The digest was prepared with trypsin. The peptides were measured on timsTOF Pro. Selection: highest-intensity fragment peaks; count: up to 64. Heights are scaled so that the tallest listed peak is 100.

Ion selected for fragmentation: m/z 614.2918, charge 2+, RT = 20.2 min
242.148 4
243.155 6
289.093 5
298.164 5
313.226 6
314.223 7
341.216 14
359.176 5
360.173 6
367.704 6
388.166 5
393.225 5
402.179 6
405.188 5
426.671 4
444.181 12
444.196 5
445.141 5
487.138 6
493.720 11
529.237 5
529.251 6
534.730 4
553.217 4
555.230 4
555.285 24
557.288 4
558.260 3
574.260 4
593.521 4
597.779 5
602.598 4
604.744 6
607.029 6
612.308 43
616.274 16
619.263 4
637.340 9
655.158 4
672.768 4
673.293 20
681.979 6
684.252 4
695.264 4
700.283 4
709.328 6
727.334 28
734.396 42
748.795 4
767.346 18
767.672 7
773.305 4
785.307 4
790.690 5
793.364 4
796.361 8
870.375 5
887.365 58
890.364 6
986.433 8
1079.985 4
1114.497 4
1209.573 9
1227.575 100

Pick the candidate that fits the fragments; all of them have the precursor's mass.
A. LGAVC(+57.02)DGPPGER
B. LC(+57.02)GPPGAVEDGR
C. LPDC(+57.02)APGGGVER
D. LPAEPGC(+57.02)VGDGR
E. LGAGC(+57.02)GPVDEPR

A, peptide LGAVC(+57.02)DGPPGER.

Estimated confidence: confident, 99%
Assignments:
m/z 242.148: b3
m/z 341.216: b4
m/z 388.166: GAVC(+57.02) internal
m/z 444.181: y8++
m/z 493.720: y9++
m/z 529.237: y10++
m/z 555.285: y5
m/z 612.308: y6
m/z 616.274: b6
m/z 673.293: b7
m/z 709.328: y7-H2O
m/z 727.334: y7
m/z 887.365: y8
m/z 986.433: y9
m/z 1114.497: y11
m/z 1227.575: precursor